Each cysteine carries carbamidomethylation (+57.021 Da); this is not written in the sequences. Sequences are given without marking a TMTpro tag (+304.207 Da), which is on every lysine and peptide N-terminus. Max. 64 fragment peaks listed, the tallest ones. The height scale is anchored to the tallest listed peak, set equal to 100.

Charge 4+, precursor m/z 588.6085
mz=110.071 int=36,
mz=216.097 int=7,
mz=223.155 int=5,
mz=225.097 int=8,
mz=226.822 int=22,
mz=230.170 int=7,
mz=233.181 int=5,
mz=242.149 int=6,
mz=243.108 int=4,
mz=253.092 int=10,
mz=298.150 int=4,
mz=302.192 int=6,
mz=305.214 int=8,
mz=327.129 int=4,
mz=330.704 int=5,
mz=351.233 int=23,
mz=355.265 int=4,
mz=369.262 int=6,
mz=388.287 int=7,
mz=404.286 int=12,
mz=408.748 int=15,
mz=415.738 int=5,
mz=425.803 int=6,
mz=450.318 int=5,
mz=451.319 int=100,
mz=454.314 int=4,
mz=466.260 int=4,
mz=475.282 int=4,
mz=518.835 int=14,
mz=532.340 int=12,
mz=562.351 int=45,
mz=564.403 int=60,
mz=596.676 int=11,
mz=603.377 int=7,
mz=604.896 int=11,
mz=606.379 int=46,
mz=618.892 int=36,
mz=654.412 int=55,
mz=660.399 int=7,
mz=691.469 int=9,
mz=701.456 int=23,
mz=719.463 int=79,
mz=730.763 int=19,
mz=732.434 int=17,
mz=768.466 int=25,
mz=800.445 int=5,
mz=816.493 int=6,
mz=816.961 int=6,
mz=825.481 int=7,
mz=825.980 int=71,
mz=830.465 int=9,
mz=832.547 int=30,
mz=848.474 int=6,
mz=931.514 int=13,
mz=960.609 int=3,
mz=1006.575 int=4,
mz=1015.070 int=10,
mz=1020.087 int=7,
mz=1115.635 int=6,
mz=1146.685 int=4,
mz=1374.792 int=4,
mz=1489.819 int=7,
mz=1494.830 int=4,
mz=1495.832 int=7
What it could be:
1) KLGESIAIDDHIK - secure, 99%
PTMs: only the fixed ones | Molecular formula: C87[13C]21H182N20[15N]6O30 | Mass error: +0.3 ppm | Share of listed intensity explained: 57% | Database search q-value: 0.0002 | Protein's organism: Bdellovibrio bacteriovorus | Residues the ladder does not order: none
Peaks accounted for: 110.071 [immonium H] | 225.097 [internal DH-CO] | 253.092 [internal DH] | 305.214 [intact tag] | 351.233 [y3 2+] | 369.262 [b1 2+] | 408.748 [y4 2+] | 425.803 [b2 2+] | 451.319 [y1] | 454.314 [b3 2+] | 466.260 [y5 2+] | 518.835 [b4 2+] | 562.351 [b5 2+] | 564.403 [y2] | 596.676 [b11 3+] | 618.892 [b6 2+] | 654.412 [b7 2+] | 701.456 [y3] | 768.466 [b9 2+] | 816.493 [y4] | 825.980 [b10 2+] | 931.514 [y5] | 1115.635 [y7]

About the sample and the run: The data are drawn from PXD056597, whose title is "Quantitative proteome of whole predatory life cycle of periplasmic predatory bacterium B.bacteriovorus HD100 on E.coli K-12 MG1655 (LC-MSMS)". Sample source (organism): Bdellovibrio bacteriovorus HD100. enzyme=trypsin. Instrument used: Orbitrap Fusion Lumos.